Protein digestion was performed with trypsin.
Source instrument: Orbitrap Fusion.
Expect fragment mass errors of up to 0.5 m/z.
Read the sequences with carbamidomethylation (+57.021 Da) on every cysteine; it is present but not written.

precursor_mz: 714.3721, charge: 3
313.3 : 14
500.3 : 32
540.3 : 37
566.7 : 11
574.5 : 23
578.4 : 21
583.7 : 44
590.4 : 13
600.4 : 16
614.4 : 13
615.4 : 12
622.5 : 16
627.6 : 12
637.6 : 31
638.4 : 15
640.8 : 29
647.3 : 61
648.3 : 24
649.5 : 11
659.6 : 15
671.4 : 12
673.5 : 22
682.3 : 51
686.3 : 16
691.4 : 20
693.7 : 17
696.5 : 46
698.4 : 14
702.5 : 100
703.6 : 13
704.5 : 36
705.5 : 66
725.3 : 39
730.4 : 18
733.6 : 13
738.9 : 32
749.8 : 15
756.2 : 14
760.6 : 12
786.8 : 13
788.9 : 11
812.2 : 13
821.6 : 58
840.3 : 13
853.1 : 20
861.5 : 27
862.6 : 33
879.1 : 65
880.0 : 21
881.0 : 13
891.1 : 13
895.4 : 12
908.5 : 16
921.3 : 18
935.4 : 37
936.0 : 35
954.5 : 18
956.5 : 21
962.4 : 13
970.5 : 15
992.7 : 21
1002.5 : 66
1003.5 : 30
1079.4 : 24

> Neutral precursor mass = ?
The value is 2140.094 Da, the product of (m/z − 1.00728) and 3.

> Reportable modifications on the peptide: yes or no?
No modifications to list.

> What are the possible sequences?
1. ASIIDWENHLTTIFPEVR | 0.99

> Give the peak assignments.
[(500.3, "y4+ or b5+"), (590.4, "b10++"), (640.8, "b11++"), (647.3, "y5+"), (648.3, "y5+ iso1"), (686.3, "b6+"), (691.4, "b12++"), (760.6, "y6+"), (821.6, "y13++ or b14++"), (861.5, "y7+"), (879.1, "y14++"), (935.4, "y15++"), (962.4, "y8+")]